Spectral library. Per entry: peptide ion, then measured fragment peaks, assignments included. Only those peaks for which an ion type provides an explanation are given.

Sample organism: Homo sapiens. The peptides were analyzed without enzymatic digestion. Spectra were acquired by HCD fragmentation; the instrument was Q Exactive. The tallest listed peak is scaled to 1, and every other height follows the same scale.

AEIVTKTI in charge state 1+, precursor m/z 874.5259
72.081 (0.237) <immonium V>
84.081 (0.191) <immonium K-NH3>
86.097 (0.486) <immonium L/I>
173.092 (0.101) <a2>
201.089 (0.211) <b2>
286.176 (0.118) <a3>
314.171 (1.000) <b3>
329.218 (0.203) <internal VTK>
361.244 (0.510) <y3>
385.245 (0.150) <a4>
413.240 (0.629) <b4>
444.283 (0.117) <y4-H2O>
462.293 (0.580) <y4>
486.292 (0.108) <a5>
496.280 (0.258) <b5-H2O>
514.289 (0.674) <b5>
561.362 (0.200) <y5>
642.384 (0.221) <b6>
674.448 (0.147) <y6>
725.418 (0.203) <b7-H2O>
743.430 (0.797) <b7>
Probability correct: 99%

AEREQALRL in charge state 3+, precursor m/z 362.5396
84.045 (0.161) <immonium E-H2O>
86.097 (1.000) <immonium L/I>
101.072 (0.048) <immonium Q>
102.055 (0.164) <immonium E>
132.102 (0.216) <y1>
173.092 (0.132) <a2>
201.087 (0.053) <b2>
271.176 (0.051) <y2-NH3>
288.203 (0.085) <y2>
401.287 (0.144) <y3>
443.269 (0.196) <y7^2>
472.328 (0.151) <y4>
498.783 (0.125) <y8-H2O^2>
499.279 (0.181) <y8-NH3^2>
507.789 (0.337) <y8^2>
Probability correct: 99%

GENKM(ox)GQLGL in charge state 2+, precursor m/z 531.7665
84.045 (0.113) <immonium E-H2O>
86.097 (1.000) <immonium L/I>
87.056 (0.060) <immonium N>
102.055 (0.271) <immonium E>
132.102 (0.626) <y1>
159.077 (0.249) <a2>
171.113 (0.143) <y2-H2O>
187.071 (0.268) <b2>
189.124 (0.550) <y2>
302.207 (0.112) <y3>
372.653 (0.052) <b7-NH3^2>
381.165 (0.058) <b7^2>
576.246 (0.047) <b5>
697.329 (0.083) <b7-CH4SO>
761.325 (0.255) <b7>
810.409 (0.049) <b8-CH4SO>
874.402 (0.115) <b8>
876.463 (0.113) <y8>
Probability correct: 99%